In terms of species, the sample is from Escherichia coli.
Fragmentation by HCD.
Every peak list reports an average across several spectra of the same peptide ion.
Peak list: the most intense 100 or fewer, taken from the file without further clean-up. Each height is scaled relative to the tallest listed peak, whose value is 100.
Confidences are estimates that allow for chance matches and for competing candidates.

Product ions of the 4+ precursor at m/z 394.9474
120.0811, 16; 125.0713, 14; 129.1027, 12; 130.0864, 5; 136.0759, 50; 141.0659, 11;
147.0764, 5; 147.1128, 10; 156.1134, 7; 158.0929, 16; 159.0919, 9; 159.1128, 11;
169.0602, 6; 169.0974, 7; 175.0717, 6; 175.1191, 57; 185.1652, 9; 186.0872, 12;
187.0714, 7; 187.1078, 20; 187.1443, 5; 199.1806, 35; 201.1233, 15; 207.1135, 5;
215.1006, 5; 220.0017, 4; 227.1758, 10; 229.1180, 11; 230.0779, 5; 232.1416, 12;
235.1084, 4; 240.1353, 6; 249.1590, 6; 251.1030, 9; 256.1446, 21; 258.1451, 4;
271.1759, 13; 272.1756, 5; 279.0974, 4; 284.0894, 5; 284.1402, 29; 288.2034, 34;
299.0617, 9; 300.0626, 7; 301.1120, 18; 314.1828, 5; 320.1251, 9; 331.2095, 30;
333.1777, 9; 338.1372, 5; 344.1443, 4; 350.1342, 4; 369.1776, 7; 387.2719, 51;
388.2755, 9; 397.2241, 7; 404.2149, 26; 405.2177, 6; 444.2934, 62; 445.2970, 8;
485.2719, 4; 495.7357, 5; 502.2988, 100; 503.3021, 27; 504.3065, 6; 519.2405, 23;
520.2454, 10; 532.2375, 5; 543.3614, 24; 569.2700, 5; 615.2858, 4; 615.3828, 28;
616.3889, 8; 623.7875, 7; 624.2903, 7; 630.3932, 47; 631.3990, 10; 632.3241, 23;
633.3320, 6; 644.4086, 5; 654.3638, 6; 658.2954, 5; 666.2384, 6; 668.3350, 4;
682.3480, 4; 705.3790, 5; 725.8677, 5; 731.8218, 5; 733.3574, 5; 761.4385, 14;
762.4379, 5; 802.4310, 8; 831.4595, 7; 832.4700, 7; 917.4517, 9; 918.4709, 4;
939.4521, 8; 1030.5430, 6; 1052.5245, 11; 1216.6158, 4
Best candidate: SSYLDYAM[+15.9949]SVIVGR - 99%
Modified residues: oxidation on M8
Theoretical neutral mass: 1575.7603 Da
Intensity explained: 27%
Bonds covered: 8 of 13
Protein match: DNA gyrase subunit A (gyrA, P0AES4)
Protein positions: 19-32
Protein's organism: Escherichia coli
Residues whose order the peaks leave open: L4-M8
Annotation: 136.0759 imm(Y), 147.0764 a2, 158.0929 y1-NH3, 175.0717 b2, 175.1191 y1, 232.1416 y2, 314.1828 y3-NH3, 320.1251 b3-H2O, 331.2095 y3, 338.1372 b3, 350.1342 internal DYA, 444.2934 y4, 445.2970 y4 isotope, 543.3614 y5, 630.3932 y6, 631.3990 y6 isotope